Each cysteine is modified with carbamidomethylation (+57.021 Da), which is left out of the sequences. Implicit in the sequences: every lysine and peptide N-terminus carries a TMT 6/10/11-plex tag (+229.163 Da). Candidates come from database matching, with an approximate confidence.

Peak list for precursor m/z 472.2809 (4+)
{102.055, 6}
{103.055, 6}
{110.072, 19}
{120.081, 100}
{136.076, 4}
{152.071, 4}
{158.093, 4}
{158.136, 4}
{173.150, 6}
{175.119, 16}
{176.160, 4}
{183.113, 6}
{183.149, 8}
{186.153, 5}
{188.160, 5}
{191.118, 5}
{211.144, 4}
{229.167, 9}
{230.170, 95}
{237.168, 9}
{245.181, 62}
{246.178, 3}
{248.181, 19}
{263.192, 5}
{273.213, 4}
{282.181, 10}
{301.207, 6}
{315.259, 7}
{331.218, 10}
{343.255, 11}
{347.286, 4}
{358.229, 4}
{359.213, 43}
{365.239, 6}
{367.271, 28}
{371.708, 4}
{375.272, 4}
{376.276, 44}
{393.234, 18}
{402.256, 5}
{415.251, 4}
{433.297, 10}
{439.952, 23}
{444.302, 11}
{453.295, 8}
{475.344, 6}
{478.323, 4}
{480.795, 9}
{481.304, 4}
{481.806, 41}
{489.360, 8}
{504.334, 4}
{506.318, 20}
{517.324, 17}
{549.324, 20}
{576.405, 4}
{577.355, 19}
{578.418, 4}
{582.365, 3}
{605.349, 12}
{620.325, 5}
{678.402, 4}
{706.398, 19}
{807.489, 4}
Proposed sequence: YLAEFAGGDKK
Probability: 99%
Could also be: none
Precursor error: +1.4 ppm; Bonds covered: 9 of 10; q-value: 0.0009; Measured neutral mass: 1885.094 Da
Peak labels: 102.055 imm(E); 120.081 imm(F); 136.076 imm(Y); 230.170 cleaved tag; 245.181 y2^3; 365.239 a1; 367.271 y2^2; 376.276 y1; 393.234 b1; 453.295 y4^2; 478.323 a2; 481.806 y5^2; 506.318 b2; 517.324 y6^2; 577.355 b3; 678.402 a4; 706.398 b4

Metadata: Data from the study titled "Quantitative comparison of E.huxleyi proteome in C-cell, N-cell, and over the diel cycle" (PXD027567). Sample organism: Emiliania huxleyi. enzyme=trypsin. Fragmentation by HCD; spectra measured on Q Exactive HF.